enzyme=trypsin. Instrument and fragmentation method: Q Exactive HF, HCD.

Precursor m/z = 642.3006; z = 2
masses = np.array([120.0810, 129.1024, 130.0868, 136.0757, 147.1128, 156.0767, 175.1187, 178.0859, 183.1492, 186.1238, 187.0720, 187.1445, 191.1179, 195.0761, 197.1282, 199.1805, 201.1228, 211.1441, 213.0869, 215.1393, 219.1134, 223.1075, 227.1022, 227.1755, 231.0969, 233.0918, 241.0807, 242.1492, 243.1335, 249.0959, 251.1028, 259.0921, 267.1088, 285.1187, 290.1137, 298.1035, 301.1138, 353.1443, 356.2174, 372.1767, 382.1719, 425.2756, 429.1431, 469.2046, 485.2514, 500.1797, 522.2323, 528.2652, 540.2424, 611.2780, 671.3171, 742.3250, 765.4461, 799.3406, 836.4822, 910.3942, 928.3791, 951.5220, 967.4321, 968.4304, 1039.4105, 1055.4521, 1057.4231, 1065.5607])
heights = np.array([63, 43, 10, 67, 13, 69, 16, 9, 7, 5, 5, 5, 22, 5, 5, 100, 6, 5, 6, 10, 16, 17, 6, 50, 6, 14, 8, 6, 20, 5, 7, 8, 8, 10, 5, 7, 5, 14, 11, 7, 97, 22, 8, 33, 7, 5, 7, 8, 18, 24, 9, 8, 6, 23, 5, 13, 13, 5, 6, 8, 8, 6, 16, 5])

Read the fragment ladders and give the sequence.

From precursor m/z 642.3006 and charge 2+, the neutral mass comes to 1282.587 Da.

y series read C-terminus first; origin at water plus a proton (19.018):
y1 156.0767: +137.0589 = H
y2 285.1187: +129.0420 = E
y3 382.1719: +97.0532 = P
y4 469.2046: +87.0327 = S
y5 540.2424: +71.0378 = A
y6 611.2780: +71.0356 = A
y7 742.3250: +131.0470 = M
y8 799.3406: +57.0156 = G
y9 928.3791: +129.0385 = E
y10 1057.4231: +129.0440 = E
Delta mass, final y ion to intact peptide (MH+): 226.17 = a mass that would fit L/I + L/I

b series, reading in from the N-terminus, initial value a proton (1.007):
b2 227.1755: +226.1682 = a mass that would fit L/I + L/I
b3 356.2174: +129.0419 = E

These singly charged ions give only part of the sequence: {226.1682}EEGMAASPEH.

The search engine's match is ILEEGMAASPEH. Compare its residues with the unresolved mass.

Gap 226.1682 -> IL (226.168)
Calculated mass 1282.586 Da; observed 1282.587 Da.

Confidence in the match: very strong, 99%
Annotation:
- 156.08: y1
- 285.12: y2
- 382.17: y3
- 469.20: y4
- 540.24: y5
- 611.28: y6
- 742.33: y7
- 799.34: y8
- 928.38: y9
- 1057.42: y10
- 227.18: b2
- 356.22: b3
- 267.11: y2-H2O
- 522.23: y5-H2O
- 1039.41: y10-H2O
- 199.18: a2
- 187.07: int EG
- 215.14: int LE-CO
- 227.10: int PE
- 231.10: int EE-CO
- 241.08: int EE-H2O
- 243.13: int LE
- 259.09: int EE
- 372.18: int LEE